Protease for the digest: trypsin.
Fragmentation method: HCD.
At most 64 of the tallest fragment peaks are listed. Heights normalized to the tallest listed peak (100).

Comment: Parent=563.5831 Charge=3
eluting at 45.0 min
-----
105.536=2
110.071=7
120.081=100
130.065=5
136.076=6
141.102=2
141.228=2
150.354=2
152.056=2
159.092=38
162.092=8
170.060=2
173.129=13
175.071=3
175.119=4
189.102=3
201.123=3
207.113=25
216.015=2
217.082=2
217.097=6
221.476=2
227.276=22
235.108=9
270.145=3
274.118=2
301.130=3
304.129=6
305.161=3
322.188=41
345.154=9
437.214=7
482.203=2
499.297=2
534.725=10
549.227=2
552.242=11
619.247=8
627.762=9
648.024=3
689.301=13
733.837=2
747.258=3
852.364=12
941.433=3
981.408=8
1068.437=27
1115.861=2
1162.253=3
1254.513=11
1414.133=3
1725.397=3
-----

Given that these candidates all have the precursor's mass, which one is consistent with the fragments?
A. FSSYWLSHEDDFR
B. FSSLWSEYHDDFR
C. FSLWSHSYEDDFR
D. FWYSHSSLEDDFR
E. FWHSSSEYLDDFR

FSSLWSEYHDDFR (B).

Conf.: 0.99
Peak annotations:
- y1, 175.12
- y2, 322.19
- y3, 437.21
- y4, 552.24
- y5, 689.30
- y5²⁺, 345.15
- y6, 852.36
- y7, 981.41
- y8, 1068.44
- y8²⁺, 534.73
- y9, 1254.51
- y9²⁺, 627.76
- b2, 235.11
- y2-NH3, 305.16
- y7-H2O²⁺, 482.20
- y9-NH3²⁺, 619.25
- b2-H2O, 217.10
- b3-H2O, 304.13
- a2, 207.11
- int(SL-CO), 173.13
- int(SS), 175.07
- int(SL), 201.12
- int(SE), 217.08
- int(WS), 274.12
- int(YH), 301.13
- H immonium, 110.07
- F immonium, 120.08
- Y immonium, 136.08
- W immonium, 159.09